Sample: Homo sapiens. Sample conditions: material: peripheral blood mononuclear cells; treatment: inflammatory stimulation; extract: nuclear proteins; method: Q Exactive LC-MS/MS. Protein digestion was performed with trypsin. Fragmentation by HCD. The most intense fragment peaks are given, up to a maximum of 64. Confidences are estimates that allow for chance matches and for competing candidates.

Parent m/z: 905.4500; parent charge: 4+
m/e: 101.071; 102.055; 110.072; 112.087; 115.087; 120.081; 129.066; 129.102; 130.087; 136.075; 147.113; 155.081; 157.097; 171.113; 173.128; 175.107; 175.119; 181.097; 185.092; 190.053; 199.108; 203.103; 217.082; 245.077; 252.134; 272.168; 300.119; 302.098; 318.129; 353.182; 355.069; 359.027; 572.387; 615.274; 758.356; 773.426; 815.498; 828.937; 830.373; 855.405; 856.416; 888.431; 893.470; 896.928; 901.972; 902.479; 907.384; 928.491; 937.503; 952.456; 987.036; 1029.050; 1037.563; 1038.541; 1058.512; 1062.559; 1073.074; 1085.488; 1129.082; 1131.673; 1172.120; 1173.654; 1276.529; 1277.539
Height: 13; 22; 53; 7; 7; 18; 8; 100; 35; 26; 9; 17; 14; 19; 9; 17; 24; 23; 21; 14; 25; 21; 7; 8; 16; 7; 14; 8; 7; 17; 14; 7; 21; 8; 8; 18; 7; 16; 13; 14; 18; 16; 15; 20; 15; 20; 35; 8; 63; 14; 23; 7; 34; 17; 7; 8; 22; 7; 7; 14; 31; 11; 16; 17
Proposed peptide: TTDEGAKNNEESPTATVAEQGEDITSKKDRGVLK
Conf.: 90%
Mods: none
Molecular formula: C148H248N44O61
Precursor mass error: +1.4 ppm
Matched intensity: 54%
Precursor neutral mass: 3617.771 Da
Residues whose order the peaks leave open: E4-S12, P13-T14, E19-Q20, G21-I24, T25-K27, K28-D29, R30-L33
Matched peaks:
147.113,y(1)+
572.387,y(5)+
815.498,y(7)+
1131.673,y(10)+
773.426,y(14)++
901.972,y(16)++
937.503,y(17)++
987.036,y(18)++
1037.563,y(19)++
1073.074,y(20)++
1172.120,y(22)++
203.103,b(2)+
318.129,b(3)+
1276.529,b(12)+
129.102,y(1)-H2O+
130.087,y(1)-NH3+
828.937,y(15)-NH3++
893.470,y(16)-NH3++
928.491,y(17)-H2O++
1029.050,y(19)-NH3++
185.092,b(2)-H2O+
300.119,b(3)-H2O+
175.107,a(2)+
302.098,internal DEG
101.071,Imm-Q
102.055,Imm-E
112.087,Imm-R-NH3
902.479,y(16)++ isotope
1277.539,b(12)+ isotope